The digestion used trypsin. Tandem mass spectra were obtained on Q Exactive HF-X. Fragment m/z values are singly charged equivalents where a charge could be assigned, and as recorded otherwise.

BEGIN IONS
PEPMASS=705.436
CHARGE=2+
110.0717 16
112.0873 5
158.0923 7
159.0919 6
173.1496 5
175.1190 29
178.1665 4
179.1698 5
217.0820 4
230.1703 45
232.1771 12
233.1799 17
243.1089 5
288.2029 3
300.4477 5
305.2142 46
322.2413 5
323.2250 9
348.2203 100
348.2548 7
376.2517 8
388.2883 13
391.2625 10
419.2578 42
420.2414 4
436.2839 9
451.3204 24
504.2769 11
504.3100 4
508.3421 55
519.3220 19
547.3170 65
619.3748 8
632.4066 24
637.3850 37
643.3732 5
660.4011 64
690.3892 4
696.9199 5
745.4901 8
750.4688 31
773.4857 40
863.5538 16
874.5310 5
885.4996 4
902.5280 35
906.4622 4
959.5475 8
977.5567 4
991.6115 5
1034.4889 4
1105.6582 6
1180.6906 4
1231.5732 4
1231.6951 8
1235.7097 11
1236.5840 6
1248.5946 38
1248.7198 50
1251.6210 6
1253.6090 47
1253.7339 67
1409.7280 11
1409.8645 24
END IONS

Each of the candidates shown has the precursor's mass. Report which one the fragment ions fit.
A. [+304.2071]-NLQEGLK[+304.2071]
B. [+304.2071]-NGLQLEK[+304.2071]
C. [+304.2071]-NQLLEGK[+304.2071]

C; [+304.2071]-NQLLEGK[+304.2071].

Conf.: near certain
Fragment annotation:
m/z 547.3170: b2
m/z 660.4011: b3
m/z 508.3421: y2
m/z 305.2142: cleaved tag
m/z 419.2578: b1
m/z 773.4857: b4
m/z 637.3850: y3
m/z 902.5280: b5
m/z 750.4688: y4
m/z 1409.8645: parent
m/z 451.3204: y1
m/z 632.4066: a3
m/z 519.3220: a2
m/z 863.5538: y5
m/z 391.2625: a1
m/z 959.5475: b6
m/z 619.3748: y3-H2O
m/z 745.4901: a4
m/z 991.6115: y6
m/z 696.9199: parent-NH3++
m/z 874.5310: a5
m/z 643.3732: b3-NH3
m/z 885.4996: b5-NH3